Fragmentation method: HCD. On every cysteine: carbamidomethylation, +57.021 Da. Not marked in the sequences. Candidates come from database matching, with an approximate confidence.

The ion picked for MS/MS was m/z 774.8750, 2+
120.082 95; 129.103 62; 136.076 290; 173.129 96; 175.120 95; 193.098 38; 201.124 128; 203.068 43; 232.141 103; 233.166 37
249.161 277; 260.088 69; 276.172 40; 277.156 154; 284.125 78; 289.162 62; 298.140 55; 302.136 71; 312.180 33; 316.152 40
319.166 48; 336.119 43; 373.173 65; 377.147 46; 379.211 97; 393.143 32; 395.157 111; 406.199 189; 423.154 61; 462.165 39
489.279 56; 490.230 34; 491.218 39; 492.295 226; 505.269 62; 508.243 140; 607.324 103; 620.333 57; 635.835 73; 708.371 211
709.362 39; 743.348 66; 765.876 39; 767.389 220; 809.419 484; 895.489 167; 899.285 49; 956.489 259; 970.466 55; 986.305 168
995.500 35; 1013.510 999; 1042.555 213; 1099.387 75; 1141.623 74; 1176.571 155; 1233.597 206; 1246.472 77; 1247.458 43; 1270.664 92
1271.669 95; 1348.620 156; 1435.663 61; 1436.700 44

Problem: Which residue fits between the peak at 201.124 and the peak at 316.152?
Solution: It works out to 115.028, which fits aspartate (D) (residue mass 115.027).

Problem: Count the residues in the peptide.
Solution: It contains 14 residues.

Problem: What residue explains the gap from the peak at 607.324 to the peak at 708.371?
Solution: Gap: 101.047 | Match: threonine (T) | Residue mass: 101.048

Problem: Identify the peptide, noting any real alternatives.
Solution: LSDGYGFTTDLFGR (99%)

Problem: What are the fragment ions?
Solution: Imm-F 120.08, Imm-Y 136.08, a2 173.13, y1 175.12, b2 201.12, internal-SD 203.07, y2 232.14, internal-SDG 260.09, b3-H2O 298.14, b3 316.15, internal-DGY 336.12, b4 373.17, y3 379.21, internal-DGYG 393.14, internal-SDGY 423.15, y4 492.30, y5 607.32, y6 708.37, precursor-H2O++ 765.88, y7 809.42, y8 956.49, y9-H2O 995.50, y9 1013.51, y10 1176.57, y11 1233.60, y12 1348.62, y13 1435.66

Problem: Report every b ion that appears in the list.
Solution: b2, b3 and b4.

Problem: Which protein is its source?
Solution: Heterogeneous nuclear ribonucleoprotein F (HNRNPF, P52597), residues 249 to 262.